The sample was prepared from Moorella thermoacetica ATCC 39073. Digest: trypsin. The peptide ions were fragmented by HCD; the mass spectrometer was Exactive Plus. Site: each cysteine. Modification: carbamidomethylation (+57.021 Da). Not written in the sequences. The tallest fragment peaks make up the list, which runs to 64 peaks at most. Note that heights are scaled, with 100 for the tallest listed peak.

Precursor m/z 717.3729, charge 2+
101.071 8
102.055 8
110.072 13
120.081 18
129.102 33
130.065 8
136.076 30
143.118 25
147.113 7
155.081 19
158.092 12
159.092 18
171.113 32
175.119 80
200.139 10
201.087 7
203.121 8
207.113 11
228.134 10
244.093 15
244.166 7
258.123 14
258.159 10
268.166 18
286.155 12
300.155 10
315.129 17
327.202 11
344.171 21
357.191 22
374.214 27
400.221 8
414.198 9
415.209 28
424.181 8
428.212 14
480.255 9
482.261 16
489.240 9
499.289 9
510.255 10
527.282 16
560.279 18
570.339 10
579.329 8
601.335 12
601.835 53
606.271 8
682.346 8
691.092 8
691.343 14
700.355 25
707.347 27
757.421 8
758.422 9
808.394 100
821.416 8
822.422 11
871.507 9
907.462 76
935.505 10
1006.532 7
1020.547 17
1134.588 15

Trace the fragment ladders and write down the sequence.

The neutral mass calculated from the precursor m/z 717.3729 and charge 2+ is 1432.731 Da.

Start at 19.018 (water plus a proton) and follow the y series from the C-terminus:
y1 175.119: +156.101 = R
y3 374.214: +199.095 = a gap that may be A + Q (this step gives no order)
y4 489.240: +115.026 = D
y5 560.279: +71.039 = A
y6 707.347: +147.068 = F
y7 808.394: +101.047 = T
y8 907.462: +99.068 = V
y9 1020.547: +113.085 = L/I
y10 1134.588: +114.041 = N
Interval from the last y ion to the full peptide (MH+): 299.15 = a gap that may be L/I + W (this step gives no order)

Start at 1.007 (a proton) and follow the b series from the N-terminus:
b2 171.113: +170.106 = a gap that may be A + V, or G + L/I (this step gives no order)
b3 300.155: +129.042 = E
b4 414.198: +114.043 = N
b5 527.282: +113.084 = L/I

Putting the steps together: {170.106}ENLVTFAD{199.095}R. This is not a full sequence. L = Leu or Ile.

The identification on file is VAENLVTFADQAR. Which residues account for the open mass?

The gap of 170.106 is VA, calculated 170.106.
The gap of 199.095 is QA, calculated 199.096.
Whole peptide: calculated 1432.731 Da, measured 1432.731.

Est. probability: 99%
What each peak is: 175.119 y1, 374.214 y3, 489.240 y4, 560.279 y5, 707.347 y6, 808.394 y7, 907.462 y8, 1020.547 y9, 1134.588 y10, 171.113 b2, 300.155 b3, 414.198 b4, 527.282 b5, 158.092 y1-NH3, 357.191 y3-NH3, 510.255 b5-NH3, 143.118 a2, 499.289 a5, 200.139 internal-NL-CO, 201.087 internal-AE, 228.134 internal-NL, 244.093 internal-EN, 315.129 internal-AEN, 327.202 internal-NLV, 428.212 internal-AENL, 101.071 imm Q, 102.055 imm E, 120.081 imm F